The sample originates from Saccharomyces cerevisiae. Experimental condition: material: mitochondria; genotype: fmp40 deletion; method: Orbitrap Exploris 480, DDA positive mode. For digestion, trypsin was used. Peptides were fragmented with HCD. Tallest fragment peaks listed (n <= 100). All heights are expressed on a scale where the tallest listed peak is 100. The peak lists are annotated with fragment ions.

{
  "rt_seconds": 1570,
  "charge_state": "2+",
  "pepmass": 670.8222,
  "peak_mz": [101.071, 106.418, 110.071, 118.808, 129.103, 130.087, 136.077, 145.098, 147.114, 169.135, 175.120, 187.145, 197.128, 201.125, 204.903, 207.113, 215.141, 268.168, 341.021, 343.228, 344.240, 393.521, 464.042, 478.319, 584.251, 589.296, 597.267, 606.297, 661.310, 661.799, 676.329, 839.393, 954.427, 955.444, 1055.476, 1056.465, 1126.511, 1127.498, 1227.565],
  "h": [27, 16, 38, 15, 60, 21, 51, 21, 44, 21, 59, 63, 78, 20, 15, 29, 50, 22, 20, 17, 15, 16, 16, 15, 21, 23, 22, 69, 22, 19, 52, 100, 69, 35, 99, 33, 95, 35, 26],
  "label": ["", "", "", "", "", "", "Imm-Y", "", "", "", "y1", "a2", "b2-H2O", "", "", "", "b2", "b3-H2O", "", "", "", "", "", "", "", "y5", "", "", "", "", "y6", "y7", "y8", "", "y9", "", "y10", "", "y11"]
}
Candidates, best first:
  LTATDYSDEVAR | 99%
PTMs: none
Calculated monoisotopic mass: 1339.6256 Da
Matched intensity: 54%
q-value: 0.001
Source protein: Probable 2-methylcitrate dehydratase (PDH1, Q12428)
Species: Saccharomyces cerevisiae
Termini: one end was not made by the enzyme
Order taken from the database: D8-A11